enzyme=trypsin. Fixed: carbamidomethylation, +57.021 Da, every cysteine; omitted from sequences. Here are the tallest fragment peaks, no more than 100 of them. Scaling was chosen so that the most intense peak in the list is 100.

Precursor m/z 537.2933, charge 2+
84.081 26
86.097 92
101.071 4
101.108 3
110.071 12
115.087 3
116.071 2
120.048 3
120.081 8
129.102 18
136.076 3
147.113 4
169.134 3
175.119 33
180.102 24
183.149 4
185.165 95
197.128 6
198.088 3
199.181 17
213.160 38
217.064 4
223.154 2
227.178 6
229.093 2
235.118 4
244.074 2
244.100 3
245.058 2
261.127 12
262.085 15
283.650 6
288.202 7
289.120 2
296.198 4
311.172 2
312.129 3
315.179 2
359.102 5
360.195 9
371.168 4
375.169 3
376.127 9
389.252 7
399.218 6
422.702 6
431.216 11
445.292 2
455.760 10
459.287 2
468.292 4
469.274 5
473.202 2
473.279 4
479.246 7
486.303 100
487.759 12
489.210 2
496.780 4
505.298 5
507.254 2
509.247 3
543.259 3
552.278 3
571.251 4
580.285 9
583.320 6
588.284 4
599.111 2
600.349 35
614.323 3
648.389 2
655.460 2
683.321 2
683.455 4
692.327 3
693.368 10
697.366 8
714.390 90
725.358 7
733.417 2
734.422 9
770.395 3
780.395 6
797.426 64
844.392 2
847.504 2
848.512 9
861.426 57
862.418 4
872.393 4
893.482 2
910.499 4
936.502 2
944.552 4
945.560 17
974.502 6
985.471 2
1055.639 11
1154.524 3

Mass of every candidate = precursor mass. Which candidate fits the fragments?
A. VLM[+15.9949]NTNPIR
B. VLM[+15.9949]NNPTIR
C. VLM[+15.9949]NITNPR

B, VLM[+15.9949]NNPTIR. b and y ions matched to peaks: 10 for A, 13 for B and 9 for C.

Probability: 0.99
Peak labels:
ion	m/z
imm(L/I)	86.10
y(1)	175.12
a(2)	185.17
b(2)	213.16
NN internal	229.09
LM[+15.9949] internal	261.13
M[+15.9949]N internal	262.09
y(2)	288.20
b(3)-CH4SO	296.20
b(3)	360.20
LM[+15.9949]N internal	375.17
M[+15.9949]NN internal	376.13
y(3)	389.25
y(7)-CH4SO++	399.22
y(7)-NH3++	422.70
y(7)++	431.22
y(8)-CH4SO++	455.76
y(4)-H2O	468.29
y(4)-NH3	469.27
y(8)-NH3++	479.25
y(4)	486.30
y(8)++	487.76
LM[+15.9949]NN internal	489.21
b(5)-NH3	571.25
y(5)-NH3	583.32
b(5)	588.28
y(5)	600.35
y(6)-NH3	697.37
y(6)	714.39
y(7)-CH4SO	797.43
y(7)-NH3	844.39
y(7)	861.43
y(8)	974.50